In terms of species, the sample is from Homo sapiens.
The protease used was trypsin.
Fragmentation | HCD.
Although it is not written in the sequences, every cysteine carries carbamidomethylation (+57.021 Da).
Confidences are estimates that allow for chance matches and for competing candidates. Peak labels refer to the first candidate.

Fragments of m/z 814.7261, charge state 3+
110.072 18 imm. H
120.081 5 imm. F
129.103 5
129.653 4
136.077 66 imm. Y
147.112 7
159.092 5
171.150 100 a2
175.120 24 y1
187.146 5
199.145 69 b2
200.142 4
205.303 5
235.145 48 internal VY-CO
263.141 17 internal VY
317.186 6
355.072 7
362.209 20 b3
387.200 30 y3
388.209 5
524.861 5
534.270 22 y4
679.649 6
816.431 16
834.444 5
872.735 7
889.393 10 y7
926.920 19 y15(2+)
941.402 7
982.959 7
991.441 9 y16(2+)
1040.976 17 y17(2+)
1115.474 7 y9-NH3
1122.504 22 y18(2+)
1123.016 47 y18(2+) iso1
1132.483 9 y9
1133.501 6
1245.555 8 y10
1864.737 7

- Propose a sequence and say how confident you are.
  VVYVENDIQHLQDMSHFPDR
Probability: 99%
Close rivals: none found

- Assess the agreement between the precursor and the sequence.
  The error is +5.4 ppm, given a calculated m/z of 814.7217.

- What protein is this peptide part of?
  WD repeat-containing protein 62 (WDR62, O43379), residues 462 to 481.

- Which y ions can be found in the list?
  y1, y3, y4, y7, y9, y10, y15, y16, y17 and y18.

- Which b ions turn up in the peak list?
  b2 and b3.